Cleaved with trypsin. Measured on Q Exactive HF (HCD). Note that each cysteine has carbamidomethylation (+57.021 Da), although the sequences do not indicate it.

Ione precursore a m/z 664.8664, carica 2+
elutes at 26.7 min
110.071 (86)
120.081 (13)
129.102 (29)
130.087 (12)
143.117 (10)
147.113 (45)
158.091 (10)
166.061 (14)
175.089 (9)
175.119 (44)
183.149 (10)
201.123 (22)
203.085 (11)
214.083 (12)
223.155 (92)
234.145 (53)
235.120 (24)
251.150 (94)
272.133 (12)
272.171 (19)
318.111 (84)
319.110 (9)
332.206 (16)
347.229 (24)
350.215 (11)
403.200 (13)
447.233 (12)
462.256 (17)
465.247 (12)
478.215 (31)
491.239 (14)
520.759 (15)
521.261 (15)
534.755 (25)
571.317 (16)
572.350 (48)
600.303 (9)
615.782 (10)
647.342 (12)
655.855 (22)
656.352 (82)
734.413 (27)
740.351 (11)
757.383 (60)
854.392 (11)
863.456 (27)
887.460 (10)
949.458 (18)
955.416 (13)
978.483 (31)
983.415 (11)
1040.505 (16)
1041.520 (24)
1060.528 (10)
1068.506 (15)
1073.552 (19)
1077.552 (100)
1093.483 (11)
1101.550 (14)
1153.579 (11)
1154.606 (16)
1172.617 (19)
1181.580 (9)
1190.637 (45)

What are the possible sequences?
RVSVEADINGLR
Chance of being right: 0.99

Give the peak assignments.
158.091 is y1-NH3, 175.119 is y1, 521.261 is b10++, 571.317 is b5, 572.350 is y5, 655.855 is prec-H2O++, 656.352 is prec-NH3++, 740.351 is b7-NH3, 757.383 is b7, 887.460 is y8, 1041.520 is b10, 1073.552 is y10, 1154.606 is b11, 1172.617 is y11

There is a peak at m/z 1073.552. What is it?
m/z 1073.552 is due to y10, that is, the last 10 residues (SVEADINGLR), charge 1+.